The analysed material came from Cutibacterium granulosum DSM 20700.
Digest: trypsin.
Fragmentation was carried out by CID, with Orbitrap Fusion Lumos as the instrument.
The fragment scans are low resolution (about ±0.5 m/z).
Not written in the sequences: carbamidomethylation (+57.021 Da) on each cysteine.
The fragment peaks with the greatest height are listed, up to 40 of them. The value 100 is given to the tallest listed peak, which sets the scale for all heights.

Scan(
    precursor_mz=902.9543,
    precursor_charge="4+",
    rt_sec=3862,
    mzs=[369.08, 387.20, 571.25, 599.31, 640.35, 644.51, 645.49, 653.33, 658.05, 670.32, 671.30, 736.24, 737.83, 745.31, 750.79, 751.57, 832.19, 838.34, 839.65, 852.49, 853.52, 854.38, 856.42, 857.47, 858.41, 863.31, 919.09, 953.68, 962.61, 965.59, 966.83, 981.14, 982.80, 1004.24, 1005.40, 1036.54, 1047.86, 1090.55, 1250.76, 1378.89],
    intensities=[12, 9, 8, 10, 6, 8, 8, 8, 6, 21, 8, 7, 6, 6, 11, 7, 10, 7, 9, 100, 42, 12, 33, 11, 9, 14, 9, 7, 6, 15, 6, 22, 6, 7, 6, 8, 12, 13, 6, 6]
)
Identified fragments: {"640.35": "y6", "852.49": "y8 +PD", "965.59": "y9 +L", "1036.54": "y10 +A", "1004.24": "y28+++", "599.31": "b5", "670.32": "b6 +A", "856.42": "b7 +W", "653.33": "b6-NH3", "838.34": "b7-H2O", "571.25": "a5", "671.30": "b6 isotope", "853.52": "y8 isotope", "857.47": "b7 isotope"}
Sequence: LVEEQAWPMYASGQIKPAPVETFALPDAADAHR
Assignment confidence: 0.90
Modified residues: none; Theoretical neutral mass: 3607.7770 Da; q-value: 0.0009; Stretches of unproven order: L1-Q5, P8-F23, P26-D27, A28-R33